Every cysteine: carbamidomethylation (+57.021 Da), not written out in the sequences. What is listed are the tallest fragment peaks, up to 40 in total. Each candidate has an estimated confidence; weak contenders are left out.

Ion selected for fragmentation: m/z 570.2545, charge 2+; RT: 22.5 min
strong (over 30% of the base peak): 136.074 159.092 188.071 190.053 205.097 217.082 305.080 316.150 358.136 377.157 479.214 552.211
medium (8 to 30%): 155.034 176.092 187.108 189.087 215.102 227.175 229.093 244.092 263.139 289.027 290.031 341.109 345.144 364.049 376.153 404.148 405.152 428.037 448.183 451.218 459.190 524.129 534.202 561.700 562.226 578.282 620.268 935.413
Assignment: TDVYVNNEW (0.99)
Modified residues: none
Chemical formula: C51H70N12O18
Monoisotopic mass: 1138.4931 Da
Precursor mass error: +1.2 ppm
Intensity explained: 42%
Bond coverage: 6 of 8
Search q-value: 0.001
Protein: cAMP-dependent protein kinase type I-alpha regulatory subunit (PRKAR1A, P10644)
Measured neutral mass: 1138.494 Da
Residues whose order the peaks leave open: T1-D2, N7-E8
Assignments: imm(Y) = 136.07, imm(W) = 159.09, a2 = 189.09, y1 = 205.10, b2 = 217.08, b3 = 316.15, internal NNE = 358.14, y3 = 448.18, a4 = 451.22, b4 = 479.21, y4 = 562.23, b5 = 578.28, b8 = 935.41

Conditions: The sample was sourced from Homo sapiens. Sample details: strain: A375; material: melanoma cells; genotype: wild type; extract: MHC class I immunopeptides (mild acid elution); method: Orbitrap Astral, data dependent acquisition. No enzymatic digestion preceded the measurement of these peptides. The fragments were produced by HCD.